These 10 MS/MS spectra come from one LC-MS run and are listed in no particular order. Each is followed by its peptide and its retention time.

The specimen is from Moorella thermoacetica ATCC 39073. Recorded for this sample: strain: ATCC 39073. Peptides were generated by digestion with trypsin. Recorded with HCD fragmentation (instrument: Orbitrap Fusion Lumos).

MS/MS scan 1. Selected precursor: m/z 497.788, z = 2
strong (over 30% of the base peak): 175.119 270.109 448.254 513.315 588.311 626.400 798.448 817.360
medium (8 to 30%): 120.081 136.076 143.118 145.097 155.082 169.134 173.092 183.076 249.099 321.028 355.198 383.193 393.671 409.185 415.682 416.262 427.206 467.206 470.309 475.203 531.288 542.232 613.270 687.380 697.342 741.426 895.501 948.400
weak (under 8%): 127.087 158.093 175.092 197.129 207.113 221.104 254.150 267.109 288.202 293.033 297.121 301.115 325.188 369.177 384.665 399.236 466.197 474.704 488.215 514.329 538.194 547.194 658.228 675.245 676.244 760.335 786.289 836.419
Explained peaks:
int(PG-CO): 127.087
int(PG): 155.082
y(1)-NH3: 158.093
a(2): 169.134
y(1): 175.119
b(2): 197.129
b(3): 254.150
int(PGD): 270.109
b(4): 369.177
int(PGDL): 383.193
y(4)-NH3: 399.236
y(4): 416.262
y(9) 2+: 448.254
y(5): 513.315
y(6): 626.400
y(7): 741.426
y(8): 798.448
y(9): 895.501
Assignment: VPGDLPGLAR, probability 0.99
RT: 48.2 min

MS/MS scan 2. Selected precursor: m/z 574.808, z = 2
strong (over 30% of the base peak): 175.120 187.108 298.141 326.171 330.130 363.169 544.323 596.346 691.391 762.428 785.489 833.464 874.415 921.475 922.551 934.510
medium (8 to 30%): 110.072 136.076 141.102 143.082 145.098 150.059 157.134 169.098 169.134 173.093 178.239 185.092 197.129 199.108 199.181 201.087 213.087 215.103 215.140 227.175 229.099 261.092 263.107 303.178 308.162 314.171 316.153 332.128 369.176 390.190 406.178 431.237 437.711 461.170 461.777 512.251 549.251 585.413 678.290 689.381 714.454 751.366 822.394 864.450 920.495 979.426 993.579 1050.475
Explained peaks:
y(1): 175.120
a(2): 187.108
b(2): 215.103
b(3)-H2O: 298.141
y(3): 303.178
b(3): 316.153
b(4)-H2O: 369.176
y(4): 431.237
y(5): 544.323
y(6): 691.391
y(7): 762.428
y(8): 833.464
y(9): 934.510
Assignment: DVTAAFIQGAR, probability 0.99
Likely interfering peptide: ETLADPTAHAEIIALR/3 at m/z 574.31, with y(5) 585.413, y(6) 714.454, y(7) 785.489, y(8) 922.551
RT: 63.3 min

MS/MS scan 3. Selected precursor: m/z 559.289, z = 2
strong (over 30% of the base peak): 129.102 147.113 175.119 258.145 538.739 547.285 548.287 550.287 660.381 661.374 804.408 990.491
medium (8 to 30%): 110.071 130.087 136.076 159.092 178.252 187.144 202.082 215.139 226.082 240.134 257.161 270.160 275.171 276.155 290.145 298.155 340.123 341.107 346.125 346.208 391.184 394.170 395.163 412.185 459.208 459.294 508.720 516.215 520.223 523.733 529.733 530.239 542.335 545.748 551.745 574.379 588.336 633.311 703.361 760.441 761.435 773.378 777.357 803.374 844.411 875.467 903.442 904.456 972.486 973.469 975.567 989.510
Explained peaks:
y(1)-H2O: 129.102
y(1)-NH3: 130.087
y(1): 147.113
a(2): 187.144
b(2): 215.139
y(2)-H2O: 258.145
y(2): 276.155
y(3): 391.184
y(4): 520.223
parent-H2O 2+: 550.287
y(5): 633.311
y(8): 903.442
Assignment: LTGNVLEDEK, probability 0.99
Likely interfering peptide: KWTDELAQK/2 at m/z 559.80, with y(2) 275.171, y(3) 346.208, y(4) 459.294, y(5) 588.336, y(6) 703.361, b(6) 773.378, y(7) 804.408, b(8) 972.486, y(8) 990.491
RT: 30.2 min

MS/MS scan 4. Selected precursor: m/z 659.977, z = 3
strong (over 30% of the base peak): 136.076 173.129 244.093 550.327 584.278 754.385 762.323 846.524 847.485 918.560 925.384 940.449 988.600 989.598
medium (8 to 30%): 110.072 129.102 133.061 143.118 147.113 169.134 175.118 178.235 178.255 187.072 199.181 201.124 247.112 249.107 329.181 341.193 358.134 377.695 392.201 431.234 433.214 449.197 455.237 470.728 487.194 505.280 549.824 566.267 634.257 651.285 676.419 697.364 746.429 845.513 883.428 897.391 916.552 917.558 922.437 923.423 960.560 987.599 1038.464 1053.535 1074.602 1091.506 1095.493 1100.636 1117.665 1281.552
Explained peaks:
Imm-H: 110.072
y(1)-H2O: 129.102
Imm-Y: 136.076
y(1): 147.113
int(GE): 187.072
y(3): 341.193
y(7) 2+: 377.695
y(8)-H2O 2+: 433.214
y(4): 455.237
y(9) 2+: 470.728
b(4): 487.194
y(5)-H2O: 566.267
y(5): 584.278
b(5): 634.257
y(6): 697.364
y(7): 754.385
b(6): 762.323
y(8): 883.428
a(7): 897.391
y(9)-H2O: 922.437
y(9)-NH3: 923.423
b(7): 925.384
y(9): 940.449
b(8): 1038.464
y(10): 1053.535
b(9): 1095.493
b(11): 1281.552
Assignment: DSFHFQYLGEGIENGHK, probability 0.99
Likely interfering peptide: DQNITLQIGGMK/2 at m/z 659.35, with b(2) 244.093, b(3) 358.134, y(5) 505.280, y(9) 960.560, y(10) 1074.602
RT: 65.8 min

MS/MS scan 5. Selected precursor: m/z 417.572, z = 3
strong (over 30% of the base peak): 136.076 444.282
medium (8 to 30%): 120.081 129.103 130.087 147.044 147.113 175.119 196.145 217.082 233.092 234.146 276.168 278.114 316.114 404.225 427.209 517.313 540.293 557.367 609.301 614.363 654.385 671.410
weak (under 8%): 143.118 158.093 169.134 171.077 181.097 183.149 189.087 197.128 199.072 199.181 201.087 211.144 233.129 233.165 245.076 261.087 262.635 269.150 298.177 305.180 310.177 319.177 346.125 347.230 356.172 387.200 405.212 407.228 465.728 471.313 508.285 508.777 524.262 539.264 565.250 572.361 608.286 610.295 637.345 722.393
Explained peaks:
Imm-F: 120.081
y(1)-NH3: 158.093
y(1): 175.119
y(2): 276.168
b(6) 2+: 319.177
b(3): 356.172
y(3)-NH3: 387.200
y(3): 404.225
b(4): 427.209
y(9)-NH3 2+: 508.285
y(4): 517.313
b(5): 540.293
y(5): 614.363
b(6): 637.345
Assignment: AFHALPPLQTR, probability 0.99
Likely interfering peptide: YNLPLSK/2 at m/z 417.74, with y(1) 147.113, y(2) 234.146, b(2) 278.114, y(3) 347.230, y(4) 444.282, y(5) 557.367, y(6) 671.410
RT: 39.8 min

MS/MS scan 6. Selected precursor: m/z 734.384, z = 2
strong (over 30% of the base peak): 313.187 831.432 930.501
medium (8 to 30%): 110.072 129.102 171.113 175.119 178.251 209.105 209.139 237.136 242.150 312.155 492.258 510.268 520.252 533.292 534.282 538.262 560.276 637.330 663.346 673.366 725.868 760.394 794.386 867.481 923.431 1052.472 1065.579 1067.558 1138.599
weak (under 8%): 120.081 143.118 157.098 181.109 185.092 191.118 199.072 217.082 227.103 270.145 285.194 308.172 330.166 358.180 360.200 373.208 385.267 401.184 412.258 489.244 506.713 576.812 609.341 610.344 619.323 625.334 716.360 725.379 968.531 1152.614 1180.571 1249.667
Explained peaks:
Imm-H: 110.072
int(VA-CO): 143.118
int(VA): 171.113
y(1): 175.119
int(AH-CO): 181.109
b(2)-H2O: 199.072
int(AH): 209.105
int(HV-CO): 209.139
b(2): 217.082
int(HV): 237.136
int(AHV): 308.172
b(3)-H2O: 312.155
b(3): 330.166
y(4): 489.244
a(5): 510.268
b(5)-H2O: 520.252
y(10) 2+: 534.282
b(5): 538.262
y(5): 560.276
b(6)-H2O: 619.323
b(6): 637.330
y(6): 673.366
parent-H2O 2+: 725.379
parent-NH3 2+: 725.868
y(7): 760.394
y(8): 831.432
y(9): 930.501
y(10): 1067.558
y(11): 1138.599
Assignment: ESIAHVASIAANER, probability 0.99
RT: 41.0 min

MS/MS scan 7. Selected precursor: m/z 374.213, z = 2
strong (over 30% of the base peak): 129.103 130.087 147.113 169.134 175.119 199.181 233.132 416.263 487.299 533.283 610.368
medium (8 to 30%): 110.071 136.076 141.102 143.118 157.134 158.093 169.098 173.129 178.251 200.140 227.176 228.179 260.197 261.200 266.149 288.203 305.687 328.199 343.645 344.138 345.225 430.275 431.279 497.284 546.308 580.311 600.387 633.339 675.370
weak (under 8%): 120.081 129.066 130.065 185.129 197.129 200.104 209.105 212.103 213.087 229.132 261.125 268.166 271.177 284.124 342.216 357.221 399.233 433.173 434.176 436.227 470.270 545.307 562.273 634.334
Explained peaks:
y(1)-NH3: 158.093
y(1): 175.119
b(2)-CH4SO: 197.129
int(AAG): 200.104
a(2): 233.132
b(2): 261.125
b(3)-CH4SO: 268.166
y(2)-NH3: 271.177
y(2): 288.203
y(3)-NH3: 328.199
parent-CH4SO 2+: 342.216
y(3): 345.225
y(4)-NH3: 399.233
y(4): 416.263
y(5)-NH3: 470.270
y(5): 487.299
y(6): 600.387
Assignment: M(ox)IAAGLR, probability 0.99
RT: 18.1 min

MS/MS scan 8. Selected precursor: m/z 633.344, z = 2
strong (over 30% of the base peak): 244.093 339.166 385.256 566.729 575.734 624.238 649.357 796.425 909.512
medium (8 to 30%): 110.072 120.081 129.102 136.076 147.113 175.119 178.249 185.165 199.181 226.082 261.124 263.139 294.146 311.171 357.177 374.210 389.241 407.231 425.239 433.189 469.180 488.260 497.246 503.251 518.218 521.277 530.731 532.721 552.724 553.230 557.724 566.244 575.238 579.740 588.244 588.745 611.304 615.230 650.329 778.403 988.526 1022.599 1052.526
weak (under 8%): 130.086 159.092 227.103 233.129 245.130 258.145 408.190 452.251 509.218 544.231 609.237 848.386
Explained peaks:
Imm-F: 120.081
y(1)-H2O: 129.102
y(1)-NH3: 130.086
Imm-Y: 136.076
y(1): 147.113
b(2)-H2O: 226.082
int(PY-CO): 233.129
b(2): 244.093
int(FP): 245.130
y(2)-H2O: 258.145
int(PY): 261.124
b(3)-H2O: 339.166
b(3): 357.177
int(PYL): 374.210
y(3): 389.241
int(FPY): 408.190
b(4)-H2O: 452.251
int(PYLE): 503.251
int(LFPY): 521.277
y(5): 649.357
y(6): 796.425
y(7): 909.512
y(8): 1022.599
Assignment: ENLLFPYLEK, probability 0.99
RT: 94.1 min

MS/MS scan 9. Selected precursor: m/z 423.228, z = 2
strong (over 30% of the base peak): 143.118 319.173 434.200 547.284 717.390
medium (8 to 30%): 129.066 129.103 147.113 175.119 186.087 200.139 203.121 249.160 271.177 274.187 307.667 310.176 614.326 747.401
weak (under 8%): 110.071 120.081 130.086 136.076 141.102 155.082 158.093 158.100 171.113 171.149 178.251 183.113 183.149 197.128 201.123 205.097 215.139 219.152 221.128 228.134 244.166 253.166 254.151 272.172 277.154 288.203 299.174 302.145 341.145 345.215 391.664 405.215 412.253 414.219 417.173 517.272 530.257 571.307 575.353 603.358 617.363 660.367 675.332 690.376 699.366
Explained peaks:
b(2): 129.066
int(GI-CO): 143.118
a(3): 158.093
int(GI): 171.113
y(1): 175.119
b(3): 186.087
a(4): 271.177
b(4): 299.174
y(3)-NH3: 302.145
y(3): 319.173
b(5): 412.253
parent-H2O 2+: 414.219
y(4)-NH3: 417.173
y(4): 434.200
y(5)-NH3: 530.257
y(5): 547.284
y(6): 660.367
y(7): 717.390
Assignment: GAGIIDGSR, probability 0.99
RT: 19.1 min

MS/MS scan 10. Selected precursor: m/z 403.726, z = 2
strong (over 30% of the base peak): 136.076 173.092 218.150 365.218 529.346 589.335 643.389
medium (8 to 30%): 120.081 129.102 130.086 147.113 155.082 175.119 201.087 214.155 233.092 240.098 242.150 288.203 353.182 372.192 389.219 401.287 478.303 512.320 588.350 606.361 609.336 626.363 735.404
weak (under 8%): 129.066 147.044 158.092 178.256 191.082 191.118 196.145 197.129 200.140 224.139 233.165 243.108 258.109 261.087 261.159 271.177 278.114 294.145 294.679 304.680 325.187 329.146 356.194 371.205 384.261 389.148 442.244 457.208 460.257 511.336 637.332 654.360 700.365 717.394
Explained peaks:
Imm-F: 120.081
y(1)-H2O: 129.102
y(1)-NH3: 130.086
y(1): 147.113
a(2): 173.092
y(2)-H2O: 200.140
b(2): 201.087
y(2): 218.150
b(3): 329.146
y(3): 365.218
int(QLF): 389.219
int(QLFA): 460.257
y(4): 478.303
y(5)-NH3: 589.335
y(5): 606.361
y(6)-H2O: 717.394
y(6): 735.404
Assignment: AEQLFAK, probability 0.99
RT: 24.8 min